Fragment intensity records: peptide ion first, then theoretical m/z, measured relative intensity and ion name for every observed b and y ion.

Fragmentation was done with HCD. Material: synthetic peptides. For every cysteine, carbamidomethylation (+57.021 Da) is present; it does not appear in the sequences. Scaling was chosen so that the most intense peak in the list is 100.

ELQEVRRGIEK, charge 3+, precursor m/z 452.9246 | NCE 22
147.113 (rel. int. 33.3) y1
429.269 (rel. int. 33.3) y7++
493.791 (rel. int. 16.7) y8++
557.820 (rel. int. 100.0) y9++
605.831 (rel. int. 66.7) b10++

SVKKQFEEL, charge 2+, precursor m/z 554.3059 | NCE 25
132.102 (rel. int. 10.0) y1
187.108 (rel. int. 31.0) b2
261.145 (rel. int. 12.0) y2
390.187 (rel. int. 4.0) y3
424.237 (rel. int. 16.0) b7++
443.298 (rel. int. 5.0) b4
461.256 (rel. int. 71.0) y7++
488.759 (rel. int. 100.0) b8++
510.790 (rel. int. 10.0) y8++
571.356 (rel. int. 9.0) b5
665.314 (rel. int. 5.0) y5
718.425 (rel. int. 11.0) b6
793.409 (rel. int. 25.0) y6
847.467 (rel. int. 36.0) b7
921.504 (rel. int. 51.0) y7
976.510 (rel. int. 9.0) b8

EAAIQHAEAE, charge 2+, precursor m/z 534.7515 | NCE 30
148.060 (rel. int. 100.0) y1
201.087 (rel. int. 45.0) b2
219.098 (rel. int. 66.0) y2
272.124 (rel. int. 20.0) b3
556.236 (rel. int. 25.0) y5
650.326 (rel. int. 25.0) b6
684.295 (rel. int. 26.0) y6
721.363 (rel. int. 25.0) b7
797.379 (rel. int. 17.0) y7
850.405 (rel. int. 21.0) b8
868.416 (rel. int. 39.0) y8
921.442 (rel. int. 16.0) b9

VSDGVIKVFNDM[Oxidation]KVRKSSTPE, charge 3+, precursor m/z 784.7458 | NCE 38
148.060 (rel. int. 5.0) y1
187.108 (rel. int. 12.0) b2
245.113 (rel. int. 100.0) y2
302.135 (rel. int. 4.0) b3
346.161 (rel. int. 5.0) y3
359.156 (rel. int. 40.0) b4
458.225 (rel. int. 9.0) b5
571.309 (rel. int. 2.0) b6
589.814 (rel. int. 1.0) y10++
648.320 (rel. int. 1.0) y6
699.404 (rel. int. 5.0) b7
704.348 (rel. int. 1.0) y12++
777.883 (rel. int. 2.0) y13++
798.472 (rel. int. 4.0) b8
804.421 (rel. int. 5.0) y7
827.417 (rel. int. 2.0) y14++
891.464 (rel. int. 2.0) y15++
903.489 (rel. int. 5.0) y8
945.540 (rel. int. 2.0) b9
948.006 (rel. int. 2.0) y16++
960.522 (rel. int. 2.0) b17++
1031.584 (rel. int. 4.0) y9
1407.690 (rel. int. 1.0) y12
1554.758 (rel. int. 2.0) y13